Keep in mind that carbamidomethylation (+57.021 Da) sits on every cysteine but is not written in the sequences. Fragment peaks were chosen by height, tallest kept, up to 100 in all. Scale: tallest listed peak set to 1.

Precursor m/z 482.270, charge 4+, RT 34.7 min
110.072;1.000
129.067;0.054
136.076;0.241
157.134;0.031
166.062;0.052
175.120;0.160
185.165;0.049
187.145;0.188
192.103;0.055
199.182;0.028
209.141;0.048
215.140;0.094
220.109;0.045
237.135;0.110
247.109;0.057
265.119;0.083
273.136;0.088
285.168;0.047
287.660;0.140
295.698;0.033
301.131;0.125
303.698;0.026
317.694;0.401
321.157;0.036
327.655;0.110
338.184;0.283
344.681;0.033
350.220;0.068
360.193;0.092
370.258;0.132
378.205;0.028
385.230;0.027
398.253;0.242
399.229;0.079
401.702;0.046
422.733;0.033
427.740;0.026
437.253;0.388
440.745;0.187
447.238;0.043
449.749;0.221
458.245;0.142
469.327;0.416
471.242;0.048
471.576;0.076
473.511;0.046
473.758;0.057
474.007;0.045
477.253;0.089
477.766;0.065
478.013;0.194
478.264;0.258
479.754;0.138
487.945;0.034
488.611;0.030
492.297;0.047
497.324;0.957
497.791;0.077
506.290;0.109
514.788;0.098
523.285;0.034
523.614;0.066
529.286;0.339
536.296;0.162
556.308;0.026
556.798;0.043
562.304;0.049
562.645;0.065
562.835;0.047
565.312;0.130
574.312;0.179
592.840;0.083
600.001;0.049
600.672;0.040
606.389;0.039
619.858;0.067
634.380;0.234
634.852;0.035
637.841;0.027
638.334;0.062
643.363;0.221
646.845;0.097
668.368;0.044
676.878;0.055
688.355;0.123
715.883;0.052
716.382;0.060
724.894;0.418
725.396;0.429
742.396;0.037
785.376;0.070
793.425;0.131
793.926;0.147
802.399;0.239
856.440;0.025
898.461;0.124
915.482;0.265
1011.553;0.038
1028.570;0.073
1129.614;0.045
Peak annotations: immonium H (110.072) | b5 (497.324) | a5 (469.327) | b6++ (317.694) | y3 (437.253) | y2 (338.184) | y7 (915.482) | prec-NH3++++ 13C (478.264) | b4 (398.253) | immonium Y (136.076) | y6 (802.399) | b6 (634.380) | b8++ (449.749) | prec-NH3++++ (478.013) | internal TI-CO (187.145) | b8-H2O++ (440.745) | y4 (574.312) | y1 (175.120) | y7++ (458.245) | y4++ (287.660) | a4 (370.258) | y9++ (565.312) | internal HY (301.131) | y7-NH3 (898.461) | y5 (688.355) | internal VH (237.135) | b9++ (506.290) | y8++ (514.788) | y10++ (646.845) | internal TI (215.140) | internal YTI-H2O (360.193) | y11+++ (477.253) | internal HY-CO (273.136) | internal YT (265.119) | b7++ (399.229) | y8 (1028.570) | y6-NH3 (785.376) | internal IVH (350.220) | b11++ (619.858) | prec-H2O++++ (477.766) | y10-NH3++ (638.334) | internal YT-H2O (247.109) | b12++ (676.878) | internal GA (129.067) | internal VH-CO (209.141) | b10++ (562.835) | b3 (285.168) | y6++ (401.702) | y9 (1129.614) | b12-NH3++ (668.368) | y9-NH3++ (556.798) | a6 (606.389) | y2-NH3 (321.157) | y5++ (344.681) | internal YTI (378.205) | y10-H2O++ (637.841) | y9-H2O++ (556.308)
Hits:
- RGAIVHYTILNNHVYR, probability 0.99
Molecular formula: C87H136N28O22; Bonds covered: 13 of 15; Protein: Protein O-glucosyltransferase 3 (POGLUT3, Q7Z4H8); Organism: Homo sapiens; Residues whose order the peaks leave open: R1-A3

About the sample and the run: Derived from Homo sapiens. For these spectra the fragmentation method was HCD.